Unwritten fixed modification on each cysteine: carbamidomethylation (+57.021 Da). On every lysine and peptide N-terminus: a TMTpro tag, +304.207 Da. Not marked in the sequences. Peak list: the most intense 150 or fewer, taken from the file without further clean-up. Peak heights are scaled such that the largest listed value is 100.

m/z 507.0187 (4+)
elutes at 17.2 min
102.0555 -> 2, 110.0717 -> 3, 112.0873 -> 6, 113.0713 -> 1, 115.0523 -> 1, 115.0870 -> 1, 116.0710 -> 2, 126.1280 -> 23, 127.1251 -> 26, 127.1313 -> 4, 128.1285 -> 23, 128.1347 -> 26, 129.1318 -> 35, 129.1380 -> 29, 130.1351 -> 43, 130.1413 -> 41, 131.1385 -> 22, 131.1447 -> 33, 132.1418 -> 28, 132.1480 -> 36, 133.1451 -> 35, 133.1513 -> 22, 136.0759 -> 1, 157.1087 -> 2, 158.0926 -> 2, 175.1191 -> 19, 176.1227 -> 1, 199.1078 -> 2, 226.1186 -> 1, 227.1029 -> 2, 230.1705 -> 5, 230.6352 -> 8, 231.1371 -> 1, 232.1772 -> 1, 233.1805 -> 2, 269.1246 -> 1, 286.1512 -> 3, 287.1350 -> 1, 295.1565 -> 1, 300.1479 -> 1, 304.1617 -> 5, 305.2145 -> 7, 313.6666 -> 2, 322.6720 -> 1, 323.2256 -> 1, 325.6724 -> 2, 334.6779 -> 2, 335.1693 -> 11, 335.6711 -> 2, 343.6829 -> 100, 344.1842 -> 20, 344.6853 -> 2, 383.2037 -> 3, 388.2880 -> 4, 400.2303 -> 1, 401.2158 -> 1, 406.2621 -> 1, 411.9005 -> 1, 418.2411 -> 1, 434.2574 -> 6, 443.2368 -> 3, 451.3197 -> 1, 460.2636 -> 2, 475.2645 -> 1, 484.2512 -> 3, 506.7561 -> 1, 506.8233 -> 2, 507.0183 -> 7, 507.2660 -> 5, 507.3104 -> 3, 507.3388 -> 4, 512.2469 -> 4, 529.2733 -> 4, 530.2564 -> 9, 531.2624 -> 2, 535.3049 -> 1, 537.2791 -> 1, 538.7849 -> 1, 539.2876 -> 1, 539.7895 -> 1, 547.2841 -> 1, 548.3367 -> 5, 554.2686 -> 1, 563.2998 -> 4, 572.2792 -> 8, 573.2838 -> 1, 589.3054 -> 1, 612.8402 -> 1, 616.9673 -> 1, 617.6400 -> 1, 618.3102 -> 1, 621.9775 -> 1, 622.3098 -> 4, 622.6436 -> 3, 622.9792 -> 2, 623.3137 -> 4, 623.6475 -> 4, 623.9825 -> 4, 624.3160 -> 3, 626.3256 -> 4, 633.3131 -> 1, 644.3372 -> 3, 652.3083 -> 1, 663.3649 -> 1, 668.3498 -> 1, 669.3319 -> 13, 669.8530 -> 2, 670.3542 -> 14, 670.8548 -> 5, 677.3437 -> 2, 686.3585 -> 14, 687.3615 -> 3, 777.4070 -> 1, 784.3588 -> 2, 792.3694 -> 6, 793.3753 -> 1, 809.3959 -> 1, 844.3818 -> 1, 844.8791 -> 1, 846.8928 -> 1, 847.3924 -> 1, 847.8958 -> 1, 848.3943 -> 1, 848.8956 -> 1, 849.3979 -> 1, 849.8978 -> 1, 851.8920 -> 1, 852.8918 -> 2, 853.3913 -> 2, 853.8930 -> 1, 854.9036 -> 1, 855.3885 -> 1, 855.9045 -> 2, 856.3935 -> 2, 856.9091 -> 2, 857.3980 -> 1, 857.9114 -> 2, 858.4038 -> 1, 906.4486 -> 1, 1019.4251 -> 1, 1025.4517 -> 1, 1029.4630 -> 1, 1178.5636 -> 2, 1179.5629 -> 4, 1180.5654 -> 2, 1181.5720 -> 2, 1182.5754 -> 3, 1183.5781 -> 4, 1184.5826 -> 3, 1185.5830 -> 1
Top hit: EENDKDPERER 0.99
Modified residues: only the fixed ones
Elemental formula: C71[13C]14H139N21[15N]4O31
Calculated monoisotopic mass: 2024.0420 Da
Precursor mass error: +1.8 ppm
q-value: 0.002
Taxon: Homo sapiens
Observed mass: 2024.046 Da
Residues the ladder does not order: none
Assignments: immonium E at 102.06 | immonium R-NH3 at 112.09 | tag reporter at 126.13 | tag reporter at 127.13 | tag reporter at 127.13 | tag reporter at 128.13 | tag reporter at 128.13 | tag reporter at 129.13 | tag reporter at 129.14 | tag reporter at 130.14 | tag reporter at 130.14 | tag reporter at 131.14 | tag reporter at 131.14 | tag reporter at 132.14 | tag reporter at 132.15 | tag reporter at 133.15 | tag reporter at 133.15 | y1-H2O at 157.11 | y1-NH3 at 158.09 | y1 at 175.12 | y1 13C at 176.12 | int PE-CO at 199.11 | int PE at 227.10 | y3++ at 230.64 | y3++ 13C at 231.14 | y2-H2O at 286.15 | y2-NH3 at 287.14 | y4++ at 295.16 | y2 at 304.16 | whole tag at 305.21 | y5-H2O++ at 334.68 | y5-NH3++ at 335.17 | y5-NH3++ 13C at 335.67 | y5++ at 343.68 | y5++ 13C at 344.18 | y5++ 13C2 at 344.69 | int PER at 383.20 | a1 at 406.26 | y7+++ at 411.90 | b1 at 434.26 | y3-NH3 at 443.24 | y3 at 460.26 | p++++ at 507.02 | p++++ 13C at 507.27 | int PERE at 512.25 | a2 at 535.30 | int DK at 548.34 | b2 at 563.30 | y4-NH3 at 572.28 | y4-NH3 13C at 573.28 | y4 at 589.31 | b5++ at 612.84 | int DKD at 663.36 | y5-H2O at 668.35 | y5-NH3 at 669.33 | b6++ at 670.35 | b6++ 13C at 670.85 | b3 at 677.34 | y5 at 686.36 | y5 13C at 687.36 | int NDKD at 777.41 | y6-NH3 at 784.36 | b4 at 792.37 | b4 13C at 793.38

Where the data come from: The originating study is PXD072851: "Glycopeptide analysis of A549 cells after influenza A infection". The digest was prepared with trypsin. Acquired with HCD fragmentation.